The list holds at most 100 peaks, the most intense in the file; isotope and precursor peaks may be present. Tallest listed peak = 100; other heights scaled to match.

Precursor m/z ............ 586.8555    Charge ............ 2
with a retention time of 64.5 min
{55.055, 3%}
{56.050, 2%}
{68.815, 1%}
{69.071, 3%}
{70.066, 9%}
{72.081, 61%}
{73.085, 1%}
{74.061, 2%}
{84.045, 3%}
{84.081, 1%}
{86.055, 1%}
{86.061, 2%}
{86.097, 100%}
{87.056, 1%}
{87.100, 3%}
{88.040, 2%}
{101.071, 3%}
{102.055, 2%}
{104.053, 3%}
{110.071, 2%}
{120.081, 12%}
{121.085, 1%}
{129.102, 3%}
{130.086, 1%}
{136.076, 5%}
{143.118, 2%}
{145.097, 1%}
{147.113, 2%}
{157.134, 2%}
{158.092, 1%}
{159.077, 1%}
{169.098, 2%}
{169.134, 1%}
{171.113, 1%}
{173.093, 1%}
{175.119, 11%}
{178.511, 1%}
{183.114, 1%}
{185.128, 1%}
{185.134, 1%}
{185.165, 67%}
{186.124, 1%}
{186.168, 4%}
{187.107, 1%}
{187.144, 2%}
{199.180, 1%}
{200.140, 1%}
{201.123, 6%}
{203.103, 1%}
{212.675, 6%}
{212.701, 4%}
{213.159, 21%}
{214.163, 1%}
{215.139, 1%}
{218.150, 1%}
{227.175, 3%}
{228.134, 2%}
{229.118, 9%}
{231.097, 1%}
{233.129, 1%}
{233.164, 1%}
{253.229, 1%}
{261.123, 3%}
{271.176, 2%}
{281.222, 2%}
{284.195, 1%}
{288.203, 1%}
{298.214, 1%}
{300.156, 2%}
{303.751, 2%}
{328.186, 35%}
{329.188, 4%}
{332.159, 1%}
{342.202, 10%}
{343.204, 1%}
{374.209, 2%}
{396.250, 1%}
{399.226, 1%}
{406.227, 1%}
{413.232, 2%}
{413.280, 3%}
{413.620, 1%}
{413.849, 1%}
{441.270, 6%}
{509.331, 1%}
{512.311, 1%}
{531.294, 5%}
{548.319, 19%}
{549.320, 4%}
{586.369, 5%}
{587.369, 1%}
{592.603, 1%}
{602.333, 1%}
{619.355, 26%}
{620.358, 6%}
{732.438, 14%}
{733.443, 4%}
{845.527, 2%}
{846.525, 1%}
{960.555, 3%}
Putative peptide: VIDLLAPYIR
Assignment confidence: 99%
Modified residues: none
Theoretical neutral mass: 1171.6965 Da
Error: -0.0 ppm
Intensity explained: 81%
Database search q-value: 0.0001
Protein match: ATP synthase subunit beta (atpD, A0A3F3H0Q5)
Residues: 136-145
Precursor neutral mass: 1171.696 Da
Stretches of unproven order: V1-I2, P7-Y8
Ion assignments: y1 at 175.12, y2 at 288.20, y4 at 548.32, y5 at 619.36, y6 at 732.44, y7 at 845.53, y8 at 960.56, b2 at 213.16, b3 at 328.19, b4 at 441.27, y1-NH3 at 158.09, y2-NH3 at 271.18, y4-NH3 at 531.29, y5-NH3 at 602.33, a2 at 185.17, internal LA-CO at 157.13, internal AP at 169.10, internal LA at 185.13, internal LL-CO at 199.18, internal ID-CO at 201.12, internal LL at 227.18, internal ID at 229.12, internal PY-CO at 233.13, internal PY at 261.12, internal LLA at 298.21, internal APY at 332.16, internal IDL at 342.20, internal PYI at 374.21, imm P at 70.07, imm V at 72.08, imm L/I at 86.10, imm D at 88.04, imm Y at 136.08, imm V isotope at 73.09, imm L/I isotope at 87.10, a2 isotope at 186.17, b2 isotope at 214.16, b3 isotope at 329.19, internal IDL isotope at 343.20, y4 isotope at 549.32, y5 isotope at 620.36, y6 isotope at 733.44, y7 isotope at 846.53

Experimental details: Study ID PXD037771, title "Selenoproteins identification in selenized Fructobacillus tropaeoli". The sample was obtained from Fructobacillus tropaeoli. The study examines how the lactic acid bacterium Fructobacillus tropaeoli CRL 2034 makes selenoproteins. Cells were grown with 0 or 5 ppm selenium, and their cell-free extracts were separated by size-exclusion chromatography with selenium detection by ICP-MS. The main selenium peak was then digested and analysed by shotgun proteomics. Conditions of this sample: strain: CRL 2034; material: cell-free extract; medium: MRSf; time: 24 h growth; extract: size-exclusion chromatography selenium peak fraction, trypsin digest. Proteins were cut into peptides with trypsin. Fragmentation by HCD; spectra measured on Q Exactive HF.